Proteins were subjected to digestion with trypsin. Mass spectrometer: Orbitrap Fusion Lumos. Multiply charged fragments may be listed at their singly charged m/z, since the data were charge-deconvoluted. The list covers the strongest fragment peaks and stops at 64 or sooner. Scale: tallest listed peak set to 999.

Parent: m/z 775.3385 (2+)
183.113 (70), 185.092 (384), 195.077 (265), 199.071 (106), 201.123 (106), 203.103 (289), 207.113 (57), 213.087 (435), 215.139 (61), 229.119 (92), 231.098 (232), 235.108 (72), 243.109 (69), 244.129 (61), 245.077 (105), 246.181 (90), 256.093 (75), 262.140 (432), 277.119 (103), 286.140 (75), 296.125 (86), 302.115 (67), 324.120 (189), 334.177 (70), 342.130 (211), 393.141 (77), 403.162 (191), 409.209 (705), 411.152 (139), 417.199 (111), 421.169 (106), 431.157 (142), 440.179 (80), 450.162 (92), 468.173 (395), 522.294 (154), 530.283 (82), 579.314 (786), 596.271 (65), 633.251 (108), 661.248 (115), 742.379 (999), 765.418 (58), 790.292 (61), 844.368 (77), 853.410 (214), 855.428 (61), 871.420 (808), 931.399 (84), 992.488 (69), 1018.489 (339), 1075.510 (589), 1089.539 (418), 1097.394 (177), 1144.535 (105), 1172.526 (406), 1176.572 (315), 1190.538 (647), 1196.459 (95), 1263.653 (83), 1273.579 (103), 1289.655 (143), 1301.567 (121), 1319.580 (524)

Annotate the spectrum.
y6: 742.379
y7: 871.420
y5: 579.314
y3: 409.209
y10: 1190.538
y9: 1075.510
y11: 1319.580
b2-H2O: 213.087
y2: 262.140
y10-H2O: 1172.526
y8: 1018.489
a2: 203.103
b2: 231.098
y7-H2O: 853.410
b3-H2O: 342.130
y4: 522.294
y11-H2O: 1301.567
b6-H2O: 661.248
internal ES(fo): 245.077
internal FE: 277.119
internal FEY: 440.179
internal YGL: 334.177
b7-H2O: 790.292
y2-H2O: 244.129

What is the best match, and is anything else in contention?
ETES(fo)GFEYGLFDK [high]

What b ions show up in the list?
b2.